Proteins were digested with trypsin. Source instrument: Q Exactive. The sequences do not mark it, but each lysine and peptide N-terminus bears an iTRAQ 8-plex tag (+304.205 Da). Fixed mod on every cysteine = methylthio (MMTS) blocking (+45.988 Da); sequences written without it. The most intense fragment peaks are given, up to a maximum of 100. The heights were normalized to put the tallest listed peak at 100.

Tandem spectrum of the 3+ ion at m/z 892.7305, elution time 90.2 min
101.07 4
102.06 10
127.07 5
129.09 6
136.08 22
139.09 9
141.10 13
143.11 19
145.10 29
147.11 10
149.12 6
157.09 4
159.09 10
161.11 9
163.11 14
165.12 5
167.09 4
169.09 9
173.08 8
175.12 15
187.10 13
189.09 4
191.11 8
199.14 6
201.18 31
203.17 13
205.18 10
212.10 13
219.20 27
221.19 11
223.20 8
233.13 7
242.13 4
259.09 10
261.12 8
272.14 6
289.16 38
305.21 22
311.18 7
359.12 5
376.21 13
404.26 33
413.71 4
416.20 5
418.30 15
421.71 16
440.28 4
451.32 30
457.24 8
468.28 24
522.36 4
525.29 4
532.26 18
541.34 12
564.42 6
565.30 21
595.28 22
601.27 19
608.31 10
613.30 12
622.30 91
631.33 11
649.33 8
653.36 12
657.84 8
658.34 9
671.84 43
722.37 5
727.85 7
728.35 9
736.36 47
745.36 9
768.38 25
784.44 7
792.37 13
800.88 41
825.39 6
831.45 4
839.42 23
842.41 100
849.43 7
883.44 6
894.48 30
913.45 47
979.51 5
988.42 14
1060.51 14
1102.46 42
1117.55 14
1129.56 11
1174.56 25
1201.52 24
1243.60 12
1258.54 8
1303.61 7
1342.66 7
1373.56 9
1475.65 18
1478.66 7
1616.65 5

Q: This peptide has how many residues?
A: Its length is 22 residues.

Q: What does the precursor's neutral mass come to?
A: It is 2675.170 Da, since (m/z − 1.00728) × 3 gives that value.

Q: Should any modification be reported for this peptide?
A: No modification to report.

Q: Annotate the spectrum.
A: 175.12: y1 +R; 289.16: y2 +N; 745.36: y6; 842.41: y7 +P; 421.71: y7^2; 913.45: y8 +A; 457.24: y8^2; 1060.51: y9 +F; 1117.55: y10 +G; 1174.56: y11 +G; 1303.61: y12 +E; 1475.65: y14 +GD; 468.28: b1 +Y; 525.29: b2 +G; 653.36: b3 +Q; 768.38: b4 +D; 839.42: b5 +A; 988.42: b6 +C; 1102.46: b7 +N; 1201.52: b8 +V; 1258.54: b9 +G; 1373.56: b10 +D; 1616.65: b13 +EGG; 272.14: y2-NH3; 613.30: y5-H2O; 825.39: y7-NH3; 440.28: a1; 136.08: imm(Y); 305.21: whole tag

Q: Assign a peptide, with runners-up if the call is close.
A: YGQDACNVGDEGGFAPNVQDNR
Conf.: 0.99

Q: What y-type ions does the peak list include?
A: y1, y2, y6, y7, y8, y9, y10, y11, y12 and y14.